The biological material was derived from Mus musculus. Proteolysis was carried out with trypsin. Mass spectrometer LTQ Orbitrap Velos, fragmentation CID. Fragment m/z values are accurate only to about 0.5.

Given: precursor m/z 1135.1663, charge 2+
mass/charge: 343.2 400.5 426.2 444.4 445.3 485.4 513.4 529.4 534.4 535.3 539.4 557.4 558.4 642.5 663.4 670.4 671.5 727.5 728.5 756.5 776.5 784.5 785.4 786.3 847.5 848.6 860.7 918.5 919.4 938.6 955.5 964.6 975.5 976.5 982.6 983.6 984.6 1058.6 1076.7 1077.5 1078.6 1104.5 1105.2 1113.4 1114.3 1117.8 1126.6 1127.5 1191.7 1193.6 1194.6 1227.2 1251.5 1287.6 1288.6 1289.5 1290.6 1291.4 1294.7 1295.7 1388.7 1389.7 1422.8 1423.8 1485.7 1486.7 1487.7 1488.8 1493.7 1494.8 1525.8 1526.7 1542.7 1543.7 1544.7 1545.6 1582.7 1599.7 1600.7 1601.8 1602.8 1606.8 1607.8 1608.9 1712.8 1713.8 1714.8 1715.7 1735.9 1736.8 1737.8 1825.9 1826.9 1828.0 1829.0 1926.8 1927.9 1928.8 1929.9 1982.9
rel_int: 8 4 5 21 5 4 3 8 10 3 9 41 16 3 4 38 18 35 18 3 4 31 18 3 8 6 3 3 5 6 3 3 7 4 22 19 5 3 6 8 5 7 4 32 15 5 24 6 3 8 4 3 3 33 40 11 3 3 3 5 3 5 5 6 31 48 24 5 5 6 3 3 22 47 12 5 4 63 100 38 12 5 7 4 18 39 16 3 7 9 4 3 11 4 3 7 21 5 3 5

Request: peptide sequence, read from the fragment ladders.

The precursor sits at m/z 1135.1663 with charge 2+, so the neutral mass is 2268.318 Da.

Reading from the C-terminal end, the y series starts at water plus a proton (19.018):
y ion 534.4: +515.4 = unidentified residues
y ion 663.4: +129.0 = E
y ion 776.5: +113.1 = L/I
y ion 847.5: +71.0 = A
y ion 918.5: +71.0 = A
y ion 975.5: +57.0 = G
y ion 1076.7: +101.2 = T
y ion 1287.6: +210.9 = maybe N + P; order not shown
y ion 1388.7: +101.1 = T
y ion 1485.7: +97.0 = P
y ion 1542.7: +57.0 = G
y ion 1599.7: +57.0 = G
y ion 1712.8: +113.1 = L/I
y ion 1825.9: +113.1 = L/I
Delta mass, final y ion to intact peptide (MH+): 443.4 = maybe D + V, or L/I + T, after taking off the terminal +229.16; order not shown

The b series goes from the N-terminus, and its starting value is a proton (1.007):
b1 343.2: +342.2 = L/I with the terminal +229.16
b2 444.4: +101.2 = T
b3 557.4: +113.0 = L/I
b4 670.4: +113.0 = L/I
b5 727.5: +57.1 = G
b6 784.5: +57.0 = G
b8 982.6: +198.1 = maybe P + T, or V + V; order not shown
b10 1193.6: +211.0 = maybe N + P; order not shown
b11 1294.7: +101.1 = T
b ion 1422.8: +128.1 = maybe Q, or A + G; order not shown
b ion 1493.7: +70.9 = A
b ion 1606.8: +113.1 = L/I
b ion 1735.9: +129.1 = E
Going from the last b ion to the whole peptide (MH+ minus water): 515.4 = unidentified residues

Putting the steps together: [+229.1629]-LTLLGGPT[211.0]TGAALE[515.4]. This is not a full sequence. Each L may be isoleucine.

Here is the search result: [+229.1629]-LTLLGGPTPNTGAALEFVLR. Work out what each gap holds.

The gap of 211.0 is PN, calculated 211.096.
The gap of 515.4 is FVLR, calculated 515.322.
Peptide mass: 2268.304 Da (calculated).

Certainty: 0.99
Peak labels: b1 = 343.2, b2-H2O = 426.2, b2 = 444.4, b2 13C = 445.3, a3 = 529.4, y4 = 534.4, y4 13C = 535.3, b3 = 557.4, b3 13C = 558.4, a4 = 642.5, y5 = 663.4, b4 = 670.4, b4 13C = 671.5, b5 = 727.5, b5 13C = 728.5, a6 = 756.5, y6 = 776.5, b6 = 784.5, b6 13C = 785.4, y7 = 847.5, y8 = 918.5, b8-H2O = 964.6, y9 = 975.5, y9 13C = 976.5, b8 = 982.6, y10-H2O = 1058.6, y10 = 1076.7, b10 = 1193.6, b10 13C = 1194.6, y12 = 1287.6, b11 = 1294.7, y13 = 1388.7, b13 = 1422.8, y14 = 1485.7, b14 = 1493.7, b14 13C = 1494.8, y15-NH3 = 1525.8, y15-NH3 13C = 1526.7, y15 = 1542.7, y16-NH3 = 1582.7, y16 = 1599.7, b15 = 1606.8, y17 = 1712.8, b16 = 1735.9, b16 13C = 1736.8, y18 = 1825.9